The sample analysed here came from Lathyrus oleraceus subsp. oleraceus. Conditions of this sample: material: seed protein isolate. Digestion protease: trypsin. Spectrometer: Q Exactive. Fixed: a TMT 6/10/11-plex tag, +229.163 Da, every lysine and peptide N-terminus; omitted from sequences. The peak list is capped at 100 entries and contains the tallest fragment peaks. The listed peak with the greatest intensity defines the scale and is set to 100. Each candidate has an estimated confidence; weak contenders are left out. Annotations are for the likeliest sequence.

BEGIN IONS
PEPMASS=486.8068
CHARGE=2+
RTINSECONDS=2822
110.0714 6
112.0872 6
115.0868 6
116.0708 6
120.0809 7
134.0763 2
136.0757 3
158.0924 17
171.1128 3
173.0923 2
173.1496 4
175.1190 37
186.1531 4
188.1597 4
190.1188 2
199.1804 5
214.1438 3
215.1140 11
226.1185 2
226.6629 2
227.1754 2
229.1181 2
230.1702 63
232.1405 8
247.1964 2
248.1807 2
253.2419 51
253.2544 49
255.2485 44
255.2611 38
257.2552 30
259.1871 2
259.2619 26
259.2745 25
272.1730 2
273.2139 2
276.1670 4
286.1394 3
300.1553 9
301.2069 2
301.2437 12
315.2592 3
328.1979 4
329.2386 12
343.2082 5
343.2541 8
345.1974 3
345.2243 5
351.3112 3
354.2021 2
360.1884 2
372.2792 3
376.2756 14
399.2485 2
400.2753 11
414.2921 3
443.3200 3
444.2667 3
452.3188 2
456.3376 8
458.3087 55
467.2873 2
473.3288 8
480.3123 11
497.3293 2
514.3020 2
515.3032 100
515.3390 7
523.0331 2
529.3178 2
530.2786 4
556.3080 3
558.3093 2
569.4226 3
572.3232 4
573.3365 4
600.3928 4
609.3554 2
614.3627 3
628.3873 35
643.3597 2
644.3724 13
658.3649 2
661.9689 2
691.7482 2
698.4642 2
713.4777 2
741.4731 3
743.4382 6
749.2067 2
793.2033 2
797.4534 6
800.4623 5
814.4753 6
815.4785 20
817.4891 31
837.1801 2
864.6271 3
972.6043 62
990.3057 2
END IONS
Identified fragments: 175.1190 y1 +R; 232.1405 y2 +G; 345.2243 y3 +I; 458.3087 y4 +L; 573.3365 y5 +D; 644.3724 y6 +A; 329.2386 b1 +V; 400.2753 b2 +A; 515.3032 b3 +D; 628.3873 b4 +L; 741.4731 b5 +I; 158.0924 y1-NH3; 215.1140 y2-NH3; 328.1979 y3-NH3; 556.3080 y5-NH3; 301.2437 a1; 372.2792 a2; 600.3928 a4; 713.4777 a5; 972.6043 p; 300.1553 ADL internal; 112.0872 immonium R-NH3; 230.1702 cleaved tag
Interpretation: VADLIGR
Estimated confidence: 0.95
Chemical formula: C40[13C]4H78N11[15N]O12
Error: +2.4 ppm
Matched intensity: 46%
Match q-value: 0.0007
Observed mass: 971.599 Da